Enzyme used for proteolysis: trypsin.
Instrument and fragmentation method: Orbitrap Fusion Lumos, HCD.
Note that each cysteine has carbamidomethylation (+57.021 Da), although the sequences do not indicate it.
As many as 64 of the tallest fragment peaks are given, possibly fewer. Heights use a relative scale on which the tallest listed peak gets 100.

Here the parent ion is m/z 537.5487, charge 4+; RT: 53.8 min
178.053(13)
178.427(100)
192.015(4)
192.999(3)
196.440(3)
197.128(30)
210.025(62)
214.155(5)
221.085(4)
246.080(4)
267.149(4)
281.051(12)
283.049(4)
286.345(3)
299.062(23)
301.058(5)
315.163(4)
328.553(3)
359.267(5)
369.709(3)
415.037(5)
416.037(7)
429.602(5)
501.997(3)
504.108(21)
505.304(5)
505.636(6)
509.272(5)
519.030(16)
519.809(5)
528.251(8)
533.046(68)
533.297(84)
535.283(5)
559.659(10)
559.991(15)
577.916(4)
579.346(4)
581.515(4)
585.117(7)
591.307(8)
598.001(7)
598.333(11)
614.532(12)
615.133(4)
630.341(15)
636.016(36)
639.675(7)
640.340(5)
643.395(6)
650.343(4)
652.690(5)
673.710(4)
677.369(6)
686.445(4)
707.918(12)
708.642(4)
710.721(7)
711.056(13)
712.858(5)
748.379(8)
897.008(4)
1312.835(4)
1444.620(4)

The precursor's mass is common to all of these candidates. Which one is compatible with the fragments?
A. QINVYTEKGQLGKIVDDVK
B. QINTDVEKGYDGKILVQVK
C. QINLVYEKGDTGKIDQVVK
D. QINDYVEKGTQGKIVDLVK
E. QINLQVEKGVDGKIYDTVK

Option D: QINDYVEKGTQGKIVDLVK.

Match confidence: 99%
Assignments: 214.155 a2+, 359.267 y3+, 505.304 y14+++, 505.636 y14+++ isotope, 533.046 p-H2O++++, 533.297 p-NH3++++, 559.659 y15+++, 559.991 y15+++ isotope, 579.346 y11++, 598.001 y16+++, 598.333 y16+++ isotope, 636.016 y17+++, 643.395 y12++, 673.710 y18+++, 686.445 y6+, 707.918 y13++